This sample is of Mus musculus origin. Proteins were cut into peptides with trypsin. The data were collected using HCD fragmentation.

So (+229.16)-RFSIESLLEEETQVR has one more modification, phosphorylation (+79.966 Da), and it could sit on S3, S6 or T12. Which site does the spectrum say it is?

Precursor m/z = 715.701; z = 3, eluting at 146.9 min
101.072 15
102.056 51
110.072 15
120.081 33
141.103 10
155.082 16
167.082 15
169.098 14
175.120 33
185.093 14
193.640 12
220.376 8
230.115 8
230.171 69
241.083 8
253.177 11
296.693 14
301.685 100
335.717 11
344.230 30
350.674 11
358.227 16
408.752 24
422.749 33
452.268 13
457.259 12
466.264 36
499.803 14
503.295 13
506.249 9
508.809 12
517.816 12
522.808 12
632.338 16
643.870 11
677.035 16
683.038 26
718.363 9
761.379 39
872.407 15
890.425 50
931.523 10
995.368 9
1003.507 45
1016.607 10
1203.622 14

The ions b3^2 at 350.674 and y10 at 1203.622 fit S3 and not S6. A fit to y6 at 761.379, y7 at 890.425 and y8 at 1003.507 is obtained with S3 and not with T12. Modified at S3: (+229.16)-RFS(+79.97)IESLLEEETQVR.

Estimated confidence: 99%
Peak assignments: y1 at 175.120; y4 at 503.295; y5 at 632.338; y6 at 761.379; y7 at 890.425; y8 at 1003.507; y10 at 1203.622; b1^2 at 193.640; b3^2 at 350.674; b3-98^2 at 301.685; b4-98^2 at 358.227; b5-98^2 at 422.749; b6-98 at 931.523; b6-98^2 at 466.264; b6-18^2 at 506.249; b7-98^2 at 522.808; b9-98^2 at 643.870; parent-98^3 at 683.038; internal TQ at 230.115; immonium Q at 101.072; immonium E at 102.056; immonium F at 120.081; intact tag at 230.171